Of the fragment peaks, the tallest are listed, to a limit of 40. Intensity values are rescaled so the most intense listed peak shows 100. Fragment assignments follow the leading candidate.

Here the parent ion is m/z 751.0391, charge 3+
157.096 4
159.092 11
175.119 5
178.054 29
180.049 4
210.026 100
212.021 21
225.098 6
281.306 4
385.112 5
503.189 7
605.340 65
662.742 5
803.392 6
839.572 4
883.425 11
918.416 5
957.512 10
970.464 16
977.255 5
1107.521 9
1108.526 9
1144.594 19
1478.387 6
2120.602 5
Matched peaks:
175.119  y1
605.340  y5
883.425  y7
970.464  y8
1107.521  y9
803.392  b7
918.416  b8
1144.594  b10
225.098  b4-NH3^2
503.189  internal-HSYD
1108.526  y9 13C
Proposed sequence: N(deam)GHRVTHDLIHSYDPYIGR
Conf.: 85%
Modified residues: deamidation on N1
Calculated mass: 2250.0930 Da
Error: +1.1 ppm
From protein: Uncharacterized protein (LtaPh_1507700, A0A640KDV4)
Species: Leishmania tarentolae

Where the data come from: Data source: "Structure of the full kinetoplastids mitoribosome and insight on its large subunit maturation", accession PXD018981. The study covers Leishmania tarentolae and Trypanosoma cruzi cruzi. Enzymatic digestion was performed using trypsin. Instrument: Q Exactive; fragmentation: HCD.